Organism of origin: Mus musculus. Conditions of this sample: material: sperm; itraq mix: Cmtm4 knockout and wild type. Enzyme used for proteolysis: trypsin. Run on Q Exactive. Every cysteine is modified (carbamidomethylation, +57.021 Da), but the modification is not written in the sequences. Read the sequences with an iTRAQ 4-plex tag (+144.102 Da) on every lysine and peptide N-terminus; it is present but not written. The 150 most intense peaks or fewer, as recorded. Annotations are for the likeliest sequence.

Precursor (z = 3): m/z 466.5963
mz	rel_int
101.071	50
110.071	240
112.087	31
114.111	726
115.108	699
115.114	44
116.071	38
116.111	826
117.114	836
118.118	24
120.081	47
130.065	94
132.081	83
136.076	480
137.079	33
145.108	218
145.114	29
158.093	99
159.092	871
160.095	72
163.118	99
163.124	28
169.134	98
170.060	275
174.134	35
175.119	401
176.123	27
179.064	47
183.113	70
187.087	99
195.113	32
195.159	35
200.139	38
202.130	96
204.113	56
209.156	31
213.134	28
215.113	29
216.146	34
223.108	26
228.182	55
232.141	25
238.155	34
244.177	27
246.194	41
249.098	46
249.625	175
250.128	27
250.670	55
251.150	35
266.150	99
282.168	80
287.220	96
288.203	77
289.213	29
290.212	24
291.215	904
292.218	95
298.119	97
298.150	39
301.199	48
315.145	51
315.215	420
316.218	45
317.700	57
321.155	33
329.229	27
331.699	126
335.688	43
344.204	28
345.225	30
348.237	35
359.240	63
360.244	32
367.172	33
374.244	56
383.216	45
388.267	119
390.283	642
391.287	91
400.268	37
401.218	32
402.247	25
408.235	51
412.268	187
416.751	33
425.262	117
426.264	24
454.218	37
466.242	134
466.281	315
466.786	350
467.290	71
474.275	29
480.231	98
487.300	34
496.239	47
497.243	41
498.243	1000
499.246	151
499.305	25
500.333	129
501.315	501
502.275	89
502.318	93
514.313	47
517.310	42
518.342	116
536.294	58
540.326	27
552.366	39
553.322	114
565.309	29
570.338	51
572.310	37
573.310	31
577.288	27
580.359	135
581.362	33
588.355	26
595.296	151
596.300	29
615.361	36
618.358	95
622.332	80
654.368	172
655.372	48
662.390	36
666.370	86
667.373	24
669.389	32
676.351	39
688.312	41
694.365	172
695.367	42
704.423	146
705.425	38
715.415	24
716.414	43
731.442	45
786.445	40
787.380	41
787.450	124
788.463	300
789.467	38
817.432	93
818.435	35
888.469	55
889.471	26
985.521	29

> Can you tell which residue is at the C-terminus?
Lysine (K).

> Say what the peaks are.
291.215 = y1 +K, 390.283 = y2 +V, 518.342 = y3 +Q, 704.423 = y4 +W, 402.247 = y5^2 +V, 282.168 = b1 +H, 383.216 = b2 +T, 498.243 = b3 +D, 249.625 = b3^2, 595.296 = b4 +P, 298.150 = b4^2, 694.365 = b5 +V, 500.333 = y3-H2O, 501.315 = y3-NH3, 344.204 = y4-NH3^2, 480.231 = b3-H2O, 577.288 = b4-H2O, 676.351 = b5-H2O, 496.239 = b7-NH3^2, 666.370 = a5, 315.145 = internal-WQ, 101.071 = Imm-Q, 110.071 = Imm-H, 159.092 = Imm-W, 145.108 = intact tag, 114.111 = reporter, 115.108 = reporter, 115.114 = reporter, 116.111 = reporter, 117.114 = reporter, 118.118 = reporter M+1, 160.095 = Imm-W M+1, 250.128 = b3^2 M+1, 292.218 = y1 M+1, 391.287 = y2 M+1, 499.246 = b3 M+1, 502.318 = y3-NH3 M+1, 596.300 = b4 M+1, 667.373 = a5 M+1, 695.367 = b5 M+1, 705.425 = y4 M+1

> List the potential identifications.
HTDPVWQVK, firm, 99%

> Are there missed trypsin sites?
No missed sites.

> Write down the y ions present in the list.
y1, y2, y3, y4 and y5.

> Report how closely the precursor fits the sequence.
We calculate m/z 466.5975, so the error is -2.6 ppm.